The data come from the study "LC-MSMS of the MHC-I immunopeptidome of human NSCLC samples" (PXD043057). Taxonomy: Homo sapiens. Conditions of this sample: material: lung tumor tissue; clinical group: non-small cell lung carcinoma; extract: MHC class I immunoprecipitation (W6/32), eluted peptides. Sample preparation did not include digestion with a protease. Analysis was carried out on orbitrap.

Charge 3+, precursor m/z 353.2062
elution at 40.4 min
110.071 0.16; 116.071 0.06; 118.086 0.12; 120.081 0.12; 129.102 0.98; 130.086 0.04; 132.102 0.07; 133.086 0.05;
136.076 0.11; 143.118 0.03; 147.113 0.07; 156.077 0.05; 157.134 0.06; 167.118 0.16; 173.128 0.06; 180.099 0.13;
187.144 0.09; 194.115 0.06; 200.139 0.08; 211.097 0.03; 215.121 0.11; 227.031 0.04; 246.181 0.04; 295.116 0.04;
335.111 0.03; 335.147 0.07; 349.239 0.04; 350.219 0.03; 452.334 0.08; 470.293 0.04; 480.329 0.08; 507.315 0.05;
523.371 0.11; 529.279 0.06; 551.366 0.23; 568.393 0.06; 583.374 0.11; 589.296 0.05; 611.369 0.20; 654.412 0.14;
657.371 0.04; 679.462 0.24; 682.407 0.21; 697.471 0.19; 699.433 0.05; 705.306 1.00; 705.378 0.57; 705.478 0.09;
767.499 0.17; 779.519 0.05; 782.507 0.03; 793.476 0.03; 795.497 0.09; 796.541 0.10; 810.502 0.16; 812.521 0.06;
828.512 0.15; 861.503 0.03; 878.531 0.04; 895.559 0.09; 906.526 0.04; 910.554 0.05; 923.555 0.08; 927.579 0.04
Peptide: STVLPLYHK - tentative, 45%; alternatively other - tentative, 55%
Measured neutral mass: 1056.597 Da
Labelled peaks:
110.071: imm. H
129.102: y1-H2O
130.086: y1-NH3
136.076: imm. Y
147.113: y1
611.369: b6
657.371: y5